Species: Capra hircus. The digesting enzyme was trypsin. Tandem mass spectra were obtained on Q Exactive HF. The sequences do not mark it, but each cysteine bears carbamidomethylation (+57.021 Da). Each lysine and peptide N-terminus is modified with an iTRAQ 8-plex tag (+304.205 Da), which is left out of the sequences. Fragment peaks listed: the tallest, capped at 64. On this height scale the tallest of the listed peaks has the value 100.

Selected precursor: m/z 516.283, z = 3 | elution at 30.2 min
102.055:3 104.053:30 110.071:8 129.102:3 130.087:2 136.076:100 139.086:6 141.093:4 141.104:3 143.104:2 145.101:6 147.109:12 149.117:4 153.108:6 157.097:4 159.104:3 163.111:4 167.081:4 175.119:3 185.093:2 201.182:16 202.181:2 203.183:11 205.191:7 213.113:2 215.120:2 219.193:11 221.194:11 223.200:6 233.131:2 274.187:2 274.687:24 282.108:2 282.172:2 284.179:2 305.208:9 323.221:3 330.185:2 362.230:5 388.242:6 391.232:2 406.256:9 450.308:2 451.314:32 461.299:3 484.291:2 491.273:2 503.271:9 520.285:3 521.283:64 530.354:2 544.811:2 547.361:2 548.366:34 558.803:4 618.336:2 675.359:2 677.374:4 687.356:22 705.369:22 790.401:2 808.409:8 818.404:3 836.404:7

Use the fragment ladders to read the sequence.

The precursor at m/z 516.283 with charge 3+ has a neutral mass of 1545.827 Da.

Stepping through the b ions from the N-terminus, beginning from a proton (1.007):
b1 406.256: +405.249 = T with the terminal +304.21
b2 521.283: +115.027 = D
b3 618.336: +97.053 = P
b4 705.369: +87.033 = S
b5 836.404: +131.035 = M
MH+ minus water minus the last b ion: 692.42 = residues not identified by this step

The steps fix TDPSM[gap 692.42], where a mass stands for residues that they leave open.

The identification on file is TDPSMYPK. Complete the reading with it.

692.42 = YPK(+304.21) (calculated 692.416)
Its calculated mass is 1545.832 Da, and the precursor gives 1545.827.

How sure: 99%
Marked peaks: [(136.08, "Imm-Y"), (521.28, "b2"), (548.37, "y2"), (451.31, "y1"), (104.05, "Imm-M"), (274.69, "y2²⁺"), (705.37, "b4"), (687.36, "b4-H2O"), (406.26, "b1"), (305.21, "tag ion"), (503.27, "b2-H2O"), (808.41, "a5"), (836.40, "b5"), (677.37, "a4"), (530.35, "y2-H2O"), (618.34, "b3")]